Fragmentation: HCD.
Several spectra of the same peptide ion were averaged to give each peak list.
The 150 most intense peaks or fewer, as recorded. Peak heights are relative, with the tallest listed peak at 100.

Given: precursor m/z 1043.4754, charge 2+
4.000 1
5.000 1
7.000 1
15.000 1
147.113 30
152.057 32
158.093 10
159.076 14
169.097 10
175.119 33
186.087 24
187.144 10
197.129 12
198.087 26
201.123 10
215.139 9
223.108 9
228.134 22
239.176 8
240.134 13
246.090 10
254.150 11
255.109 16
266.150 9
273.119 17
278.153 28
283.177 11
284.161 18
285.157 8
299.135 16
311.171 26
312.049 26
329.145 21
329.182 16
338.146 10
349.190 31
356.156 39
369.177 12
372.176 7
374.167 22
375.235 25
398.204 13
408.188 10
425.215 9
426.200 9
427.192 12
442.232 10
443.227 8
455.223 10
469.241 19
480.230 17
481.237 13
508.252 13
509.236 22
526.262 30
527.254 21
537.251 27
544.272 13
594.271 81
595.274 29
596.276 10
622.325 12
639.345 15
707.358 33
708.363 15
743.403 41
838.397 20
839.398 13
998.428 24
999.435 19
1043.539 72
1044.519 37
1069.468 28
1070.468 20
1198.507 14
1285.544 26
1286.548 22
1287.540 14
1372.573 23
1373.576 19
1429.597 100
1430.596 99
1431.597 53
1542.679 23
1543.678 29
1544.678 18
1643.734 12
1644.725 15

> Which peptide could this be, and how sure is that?
AVGTNTIGSSEAC(cam)MLGGMAMK 99%

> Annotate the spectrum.
147.11 y1, 159.08 internal GT, 187.14 internal TI-CO, 197.13 internal TI-H2O, 215.14 internal TI, 228.13 b3, 246.09 internal GGM, 255.11 internal GTN-H2O, 273.12 internal GTN, 278.15 y2, 311.17 b4-H2O, 329.18 b4, 349.19 y3, 374.17 internal GTNT, 425.22 b5-H2O, 426.20 b5-NH3, 443.23 b5, 480.23 y4, 526.26 b6-H2O, 537.25 y5, 544.27 b6, 594.27 y6, 595.27 y6 isotope, 596.28 y6 2nd isotope, 639.35 b7-H2O, 707.36 y7, 708.36 y7 isotope, 838.40 y8, 839.40 y8 isotope, 998.43 y9, 999.44 y9 isotope, 1069.47 y10, 1070.47 y10 isotope, 1198.51 y11, 1285.54 y12, 1286.55 y12 isotope, 1287.54 y12 2nd isotope, 1372.57 y13, 1373.58 y13 isotope, 1429.60 y14, 1430.60 y14 isotope, 1431.60 y14 2nd isotope, 1542.68 y15, 1543.68 y15 isotope, 1544.68 y15 2nd isotope, 1643.73 y16, 1644.73 y16 isotope

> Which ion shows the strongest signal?
You are looking at y14 at m/z 1429.597, which corresponds to the last 14 residues (GSSEACMLGGMAMK), charge 1+.

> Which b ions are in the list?
b3, b4, b5 and b6.

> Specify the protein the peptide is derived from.
Glutamate decarboxylase alpha (gadA, P69908), residues 118 to 138; the same sequence is also encoded elsewhere (other genes: 1).